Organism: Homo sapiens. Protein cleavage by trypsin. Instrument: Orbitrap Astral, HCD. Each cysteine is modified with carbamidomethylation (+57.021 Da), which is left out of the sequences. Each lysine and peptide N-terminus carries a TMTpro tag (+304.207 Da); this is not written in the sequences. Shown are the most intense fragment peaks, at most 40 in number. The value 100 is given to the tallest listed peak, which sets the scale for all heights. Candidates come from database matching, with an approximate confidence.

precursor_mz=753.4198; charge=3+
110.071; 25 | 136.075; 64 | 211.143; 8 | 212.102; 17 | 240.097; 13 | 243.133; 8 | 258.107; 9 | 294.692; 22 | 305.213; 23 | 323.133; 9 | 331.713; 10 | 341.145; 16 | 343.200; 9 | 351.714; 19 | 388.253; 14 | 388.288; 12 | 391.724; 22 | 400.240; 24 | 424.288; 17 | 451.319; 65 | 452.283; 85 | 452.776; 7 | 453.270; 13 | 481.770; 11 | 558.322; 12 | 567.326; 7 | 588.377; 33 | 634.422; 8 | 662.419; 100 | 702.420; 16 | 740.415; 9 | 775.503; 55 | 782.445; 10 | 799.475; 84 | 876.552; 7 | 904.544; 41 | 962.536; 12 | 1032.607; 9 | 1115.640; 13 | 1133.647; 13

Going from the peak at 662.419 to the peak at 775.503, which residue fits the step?
They sit 113.084 apart, and that matches leucine or isoleucine (L/I) (residue mass 113.084).

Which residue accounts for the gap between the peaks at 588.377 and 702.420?
gap=114.043; residue=asparagine (N); residue mass=114.043

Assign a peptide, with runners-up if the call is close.
FPLIEQTYYPNHK
Estimated probability: 0.99

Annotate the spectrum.
451.32 [y1] | 588.38 [y2] | 294.69 [y2++] | 702.42 [y3] | 351.71 [y3++] | 799.48 [y4] | 400.24 [y4++] | 962.54 [y5] | 481.77 [y5++] | 452.28 [b1] | 662.42 [b3] | 775.50 [b4] | 904.54 [b5] | 1032.61 [b6] | 1133.65 [b7] | 343.20 [y3-NH3++] | 782.45 [y4-NH3] | 391.72 [y4-NH3++] | 1115.64 [b7-H2O] | 424.29 [a1] | 634.42 [a3] | 876.55 [a5] | 211.14 [int. PL] | 212.10 [int. PN] | 240.10 [int. EQ-H2O] | 243.13 [int. IE] | 258.11 [int. EQ] | 453.27 [int. PLIE] | 110.07 [imm. H] | 136.08 [imm. Y] | 305.21 [intact tag]

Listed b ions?
b1, b3, b4, b5, b6 and b7.

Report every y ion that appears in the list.
y1, y2, y3, y4 and y5.

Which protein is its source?
Synapsin-2 (SYN2, Q92777), residues 244 to 256.

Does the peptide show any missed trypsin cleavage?
No missed sites.